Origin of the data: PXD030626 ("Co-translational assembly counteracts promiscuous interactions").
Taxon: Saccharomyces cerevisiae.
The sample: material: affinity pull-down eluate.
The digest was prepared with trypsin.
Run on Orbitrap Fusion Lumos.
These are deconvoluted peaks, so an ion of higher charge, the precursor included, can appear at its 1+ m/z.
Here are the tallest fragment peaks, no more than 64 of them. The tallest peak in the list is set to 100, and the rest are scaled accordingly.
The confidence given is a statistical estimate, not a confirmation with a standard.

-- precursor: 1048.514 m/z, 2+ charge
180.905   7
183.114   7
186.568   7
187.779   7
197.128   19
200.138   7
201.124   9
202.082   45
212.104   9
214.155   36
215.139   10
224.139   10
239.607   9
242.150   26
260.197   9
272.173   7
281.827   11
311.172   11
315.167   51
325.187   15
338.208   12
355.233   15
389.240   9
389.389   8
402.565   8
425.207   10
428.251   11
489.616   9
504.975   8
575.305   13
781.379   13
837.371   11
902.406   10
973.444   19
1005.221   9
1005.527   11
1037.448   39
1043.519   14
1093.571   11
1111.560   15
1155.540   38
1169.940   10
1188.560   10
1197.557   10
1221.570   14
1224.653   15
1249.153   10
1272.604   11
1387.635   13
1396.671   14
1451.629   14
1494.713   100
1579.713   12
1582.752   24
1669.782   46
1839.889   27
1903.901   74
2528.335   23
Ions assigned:
b2: 202.082
b3: 315.167
y3: 425.207
b4: 428.251
y6: 781.379
b11-H2O: 1111.560
y9: 1155.540
y12: 1494.713
Peptide: SNILSSPEISTWNEIYDK
Certainty: 90%
PTMs: none
Chemical formula: C93H142N22O33
Calculated monoisotopic mass: 2095.0110 Da
Share of listed intensity explained: 27%
Backbone bonds with an ion: 7 of 17
Protein's organism: Saccharomyces cerevisiae
Observed mass: 2095.013 Da
Order taken from the database: S1-N2, P7-I9, S10-W12, N13-I15, Y16-K18